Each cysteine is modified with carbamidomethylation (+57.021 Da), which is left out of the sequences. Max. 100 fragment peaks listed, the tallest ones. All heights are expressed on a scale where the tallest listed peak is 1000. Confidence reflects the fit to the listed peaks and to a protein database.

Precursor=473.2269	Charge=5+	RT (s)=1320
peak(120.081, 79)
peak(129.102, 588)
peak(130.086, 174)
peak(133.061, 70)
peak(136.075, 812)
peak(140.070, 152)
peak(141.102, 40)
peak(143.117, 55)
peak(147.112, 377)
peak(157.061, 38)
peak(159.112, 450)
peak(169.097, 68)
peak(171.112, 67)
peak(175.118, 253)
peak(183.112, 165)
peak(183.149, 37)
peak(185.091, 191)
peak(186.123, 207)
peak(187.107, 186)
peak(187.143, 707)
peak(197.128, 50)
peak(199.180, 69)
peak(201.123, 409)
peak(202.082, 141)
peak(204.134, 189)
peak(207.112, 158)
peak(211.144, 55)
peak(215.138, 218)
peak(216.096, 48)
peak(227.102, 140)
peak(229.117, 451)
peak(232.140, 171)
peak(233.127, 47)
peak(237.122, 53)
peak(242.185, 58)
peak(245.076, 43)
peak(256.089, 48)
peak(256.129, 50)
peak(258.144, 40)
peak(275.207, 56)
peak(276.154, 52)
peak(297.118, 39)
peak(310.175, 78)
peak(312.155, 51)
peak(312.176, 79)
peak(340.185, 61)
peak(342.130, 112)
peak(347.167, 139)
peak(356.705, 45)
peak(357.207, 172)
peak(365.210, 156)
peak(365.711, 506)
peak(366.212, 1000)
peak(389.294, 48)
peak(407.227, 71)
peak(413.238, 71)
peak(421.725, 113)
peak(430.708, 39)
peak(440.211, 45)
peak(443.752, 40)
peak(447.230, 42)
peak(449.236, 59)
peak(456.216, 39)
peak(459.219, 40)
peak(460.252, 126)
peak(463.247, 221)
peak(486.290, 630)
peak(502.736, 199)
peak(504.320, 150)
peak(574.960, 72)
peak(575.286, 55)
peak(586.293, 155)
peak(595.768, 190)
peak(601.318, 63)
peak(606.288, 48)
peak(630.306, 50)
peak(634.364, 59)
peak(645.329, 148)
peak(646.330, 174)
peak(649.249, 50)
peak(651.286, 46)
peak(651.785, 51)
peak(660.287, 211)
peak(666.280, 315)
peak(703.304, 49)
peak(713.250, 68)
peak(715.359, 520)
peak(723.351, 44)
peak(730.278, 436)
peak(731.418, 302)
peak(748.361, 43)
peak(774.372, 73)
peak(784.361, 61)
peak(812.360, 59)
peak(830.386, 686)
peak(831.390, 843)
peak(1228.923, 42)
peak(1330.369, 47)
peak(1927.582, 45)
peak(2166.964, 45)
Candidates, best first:
- SVVETNLSNVEADSGHHHHHR (strong)
Modifications: none | Monoisotopic mass: 2361.0959 Da | Intensity explained: 13% | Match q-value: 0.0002 | Source protein: MAP-homologous protein 1 (MHP1, P43638) | Residues: 113-133
Peak labels:
a2 159.112
b2-H2O 169.097
y1 175.118
b2 187.107
y2 312.176
y6 2+ 430.708
y3 449.236
y7 2+ 459.219
y8 2+ 502.736
y4 586.293
y10 2+ 595.768
b6 630.306
y11-H2O 2+ 651.286
y11-H2O 2+ 13C 651.785
y11 2+ 660.287
y5 723.351

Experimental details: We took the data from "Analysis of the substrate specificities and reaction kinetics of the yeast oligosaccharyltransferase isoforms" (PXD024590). The sample was prepared from Saccharomyces cerevisiae. Conditions of this sample: strain: BY4742 derivative; material: purified oligosaccharyltransferase complex; genotype: OST3 complex only (ost6 deletion, OST3 overexpression, OST4-1D4 tag); extract: tryptic peptides, EndoH deglycosylated. The digest was prepared with trypsin. The peptide ions were fragmented by HCD; the mass spectrometer was Q Exactive.